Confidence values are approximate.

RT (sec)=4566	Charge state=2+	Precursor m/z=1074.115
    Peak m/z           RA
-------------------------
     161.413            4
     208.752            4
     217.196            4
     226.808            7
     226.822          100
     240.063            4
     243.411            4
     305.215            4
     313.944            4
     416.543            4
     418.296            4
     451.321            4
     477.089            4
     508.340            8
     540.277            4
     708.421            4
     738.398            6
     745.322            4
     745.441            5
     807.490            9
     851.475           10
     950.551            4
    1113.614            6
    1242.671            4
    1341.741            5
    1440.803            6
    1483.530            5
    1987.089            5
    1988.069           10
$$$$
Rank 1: (tmtpro)-TSSTGLVYQVVEAGK(tmtpro) (prob. 0.99)
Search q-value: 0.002
Measured neutral mass: 2146.215 Da
Order not shown by the fragments: T1-G5, Q9-V10, E12-A13
Fragment ions: 305.215 -> intact tag, 451.321 -> y1, 508.340 -> y2, 708.421 -> y4, 738.398 -> b5, 807.490 -> y5, 851.475 -> b6, 950.551 -> b7, 1113.614 -> b8

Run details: enzyme=trypsin. Instrument: Orbitrap Fusion Lumos.